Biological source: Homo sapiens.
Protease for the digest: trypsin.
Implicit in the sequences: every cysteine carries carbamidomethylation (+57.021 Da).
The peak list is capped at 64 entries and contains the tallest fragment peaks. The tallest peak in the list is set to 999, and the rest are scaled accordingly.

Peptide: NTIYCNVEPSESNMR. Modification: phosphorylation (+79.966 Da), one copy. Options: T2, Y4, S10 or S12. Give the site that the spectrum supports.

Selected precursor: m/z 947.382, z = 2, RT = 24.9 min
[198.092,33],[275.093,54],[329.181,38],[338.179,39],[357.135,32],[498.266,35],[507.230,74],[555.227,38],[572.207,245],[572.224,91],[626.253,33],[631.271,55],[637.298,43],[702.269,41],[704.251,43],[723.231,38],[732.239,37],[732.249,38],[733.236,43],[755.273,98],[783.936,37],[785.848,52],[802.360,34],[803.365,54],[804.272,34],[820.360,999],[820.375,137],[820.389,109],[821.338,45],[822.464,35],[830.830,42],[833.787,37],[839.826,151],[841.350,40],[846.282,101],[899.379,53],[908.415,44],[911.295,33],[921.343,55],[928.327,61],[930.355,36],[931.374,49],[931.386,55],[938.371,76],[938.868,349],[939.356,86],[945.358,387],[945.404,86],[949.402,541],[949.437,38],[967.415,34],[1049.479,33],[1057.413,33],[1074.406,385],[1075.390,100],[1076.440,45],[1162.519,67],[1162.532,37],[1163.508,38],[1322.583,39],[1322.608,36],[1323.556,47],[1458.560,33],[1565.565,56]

ion(s): b(3) at 329.181, y(13)++ at 839.826 and y(12) at 1565.565 | fits: Y4 | does not fit: T2. The site that agrees with y(7) at 820.360, b(7) at 945.358 and y(8) at 949.402 is Y4 and not S10. Y4 accounts for y(7) at 820.360, b(7) at 945.358 and y(8) at 949.402, which S12 cannot do. The site is Y4: NTIY[Phospho]CNVEPSESNMR.

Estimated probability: 0.99
Annotated peaks: 820.36 (y(7)) | 949.40 (y(8)) | 945.36 (b(7)) | 1074.41 (b(8)) | 938.87 (prec-NH3++) | 572.21 (b(4)) | 839.83 (y(13)++) | 846.28 (b(6)) | 938.37 (prec-H2O++) | 507.23 (y(4)) | 1162.52 (y(10)) | 928.33 (b(7)-NH3) | 1565.57 (y(12)) | 931.39 (y(8)-H2O) | 830.83 (y(13)-H2O++) | 329.18 (b(3)) | 732.24 (b(5)) | 802.36 (y(7)-H2O)